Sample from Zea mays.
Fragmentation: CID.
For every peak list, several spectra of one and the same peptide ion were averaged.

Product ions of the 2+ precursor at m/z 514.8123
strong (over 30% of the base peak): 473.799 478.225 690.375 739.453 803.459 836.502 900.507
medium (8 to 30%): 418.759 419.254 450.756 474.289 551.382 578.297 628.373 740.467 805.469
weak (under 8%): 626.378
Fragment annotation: [(478.225, "y4"), (690.375, "y6 +IV"), (803.459, "y7 +L"), (900.507, "y8 +P"), (450.756, "y8(2+)"), (551.382, "b5"), (626.378, "y6-CH4SO"), (739.453, "y7-CH4SO"), (836.502, "y8-CH4SO"), (418.759, "y8-CH4SO(2+)"), (740.467, "y7-CH4SO isotope")]
Leading candidate: KPLIVM[Oxidation]SPK
Match confidence: 0.99
Modified residues: oxidation on M6
Calculated monoisotopic mass: 1027.6100 Da
Matched intensity: 79%